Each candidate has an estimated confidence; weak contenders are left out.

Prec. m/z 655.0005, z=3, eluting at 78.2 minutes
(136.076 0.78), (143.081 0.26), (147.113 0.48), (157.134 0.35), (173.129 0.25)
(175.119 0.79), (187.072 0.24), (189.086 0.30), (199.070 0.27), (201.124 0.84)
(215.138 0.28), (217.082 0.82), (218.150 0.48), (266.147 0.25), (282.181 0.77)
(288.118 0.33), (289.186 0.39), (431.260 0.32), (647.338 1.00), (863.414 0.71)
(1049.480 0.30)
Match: LSVLTSELAADSESEAAAAK
Posterior probability: 90%
Mods: none; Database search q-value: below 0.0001; Neutral mass: 1961.980 Da; Order not shown by the fragments: L1-S2, V3-A9, A10-D11, S12-E13, S14-E15
Fragment assignments:
y7 647.338
b2 201.124
SE internal 217.082
b3-H2O 282.181
y9 863.414
y2 218.150
y1 147.113
y3 289.186
SEA internal 288.118
y5 431.260
TS internal 189.086
y11 1049.480
LT internal 215.138
SE-H2O internal 199.070
AA internal 143.081
a2 173.129
AD internal 187.072

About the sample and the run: The biological material was derived from Microbacterium sp. LEw-1055. Sample details: strain: Viu22. Enzymatic digestion was performed using trypsin. Instrument = Q Exactive HF.